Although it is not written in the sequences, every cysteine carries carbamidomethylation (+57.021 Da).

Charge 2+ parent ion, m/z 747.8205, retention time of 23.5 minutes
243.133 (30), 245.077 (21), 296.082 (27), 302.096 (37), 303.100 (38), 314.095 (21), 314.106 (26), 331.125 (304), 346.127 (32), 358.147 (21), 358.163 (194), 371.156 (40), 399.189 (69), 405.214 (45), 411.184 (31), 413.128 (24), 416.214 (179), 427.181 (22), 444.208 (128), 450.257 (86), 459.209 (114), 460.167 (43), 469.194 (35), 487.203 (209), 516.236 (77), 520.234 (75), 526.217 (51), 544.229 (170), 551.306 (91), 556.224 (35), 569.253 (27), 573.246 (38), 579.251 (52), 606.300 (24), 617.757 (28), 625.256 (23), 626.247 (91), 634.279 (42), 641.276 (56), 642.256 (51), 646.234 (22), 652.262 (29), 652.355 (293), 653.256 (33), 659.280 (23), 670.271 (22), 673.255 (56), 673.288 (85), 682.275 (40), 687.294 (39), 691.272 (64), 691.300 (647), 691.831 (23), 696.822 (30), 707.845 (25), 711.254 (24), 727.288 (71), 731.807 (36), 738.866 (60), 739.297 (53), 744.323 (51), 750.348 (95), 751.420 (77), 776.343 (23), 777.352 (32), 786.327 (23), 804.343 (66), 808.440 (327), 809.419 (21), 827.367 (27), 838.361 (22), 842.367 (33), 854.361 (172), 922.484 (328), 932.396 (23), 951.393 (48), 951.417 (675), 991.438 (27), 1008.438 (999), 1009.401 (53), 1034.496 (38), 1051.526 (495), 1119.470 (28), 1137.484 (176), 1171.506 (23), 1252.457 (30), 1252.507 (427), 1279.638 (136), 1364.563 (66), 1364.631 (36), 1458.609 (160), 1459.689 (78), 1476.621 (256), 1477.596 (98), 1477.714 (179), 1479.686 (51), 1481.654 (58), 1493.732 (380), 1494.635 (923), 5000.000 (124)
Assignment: LEDEGPYGNDETR
Estimated confidence: very strong, 99%
Modified residues: none
Molecular formula: C61H91N17O27
Theoretical neutral mass: 1493.6270 Da
Precursor error: -0.4 ppm
Intensity explained: 50%
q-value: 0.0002
Residues whose order the peaks leave open: E11-R13
Peak identities: 1008.438 [y9] | 1494.635 [parent] | 951.417 [y8] | 691.300 [y6] | 1252.507 [y11] | 487.203 [b4] | 358.163 [b3] | 1137.484 [y10] | 854.361 [y7] | 544.229 [b5] | 459.209 [a4] | 673.288 [y6-H2O] | 520.234 [y4] | 804.343 [b7] | 691.272 [y12^2] | 641.276 [b6] | 739.297 [parent-NH3^2] | 526.217 [b5-H2O] | 405.214 [y3] | 460.167 [int. NDET] | 634.279 [y5] | 682.275 [y12-H2O^2] | 302.096 [int. DEG] | 469.194 [b4-H2O] | 346.127 [int. DET] | 243.133 [b2] | 1119.470 [y10-H2O] | 617.757 [y11-H2O^2] | 569.253 [y10^2] | 776.343 [a7] | 786.327 [b7-H2O]

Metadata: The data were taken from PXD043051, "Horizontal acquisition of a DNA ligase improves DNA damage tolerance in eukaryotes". Derived from Adineta vaga. Sample conditions: material: whole animal soluble protein extract. The digestion used trypsin. Mass spectrometer: timsTOF Pro.